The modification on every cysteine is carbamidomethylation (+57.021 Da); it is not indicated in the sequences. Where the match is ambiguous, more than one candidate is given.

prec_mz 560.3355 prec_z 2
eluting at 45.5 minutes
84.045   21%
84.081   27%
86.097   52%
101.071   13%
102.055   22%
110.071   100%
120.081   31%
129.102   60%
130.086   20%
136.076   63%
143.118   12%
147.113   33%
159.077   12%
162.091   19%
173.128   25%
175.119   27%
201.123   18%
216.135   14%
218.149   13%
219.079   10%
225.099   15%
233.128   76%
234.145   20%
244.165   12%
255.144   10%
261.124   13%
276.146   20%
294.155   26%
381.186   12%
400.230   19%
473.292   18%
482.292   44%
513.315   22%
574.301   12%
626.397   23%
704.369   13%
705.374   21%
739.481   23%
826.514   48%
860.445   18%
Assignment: GVHSLILGAPR - almost certain, 99%
Modifications: none
Elemental formula: C50H86N16O13
Calculated mass: 1118.6560 Da
Mass error: +0.4 ppm
Bond coverage: 7 of 10
Precursor neutral mass: 1118.656 Da
Order taken from the database: G1-V2, G8-P10
Matched peaks:
ion	m/z
y1	175.119
y4	400.230
y5	513.315
y6	626.397
y7	739.481
y8	826.514
y9^2	482.292
b3	294.155
b4	381.186
y2-NH3	255.144
b3-H2O	276.146
a2	129.102
internal SL-CO	173.128
internal SL	201.123
internal HS	225.099
immonium L/I	86.097
immonium H	110.071

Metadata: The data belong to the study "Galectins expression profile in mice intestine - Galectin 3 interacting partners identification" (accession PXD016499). The sample was prepared from Mus musculus. The proteins were cleaved with trypsin. Fragmentation was done with HCD.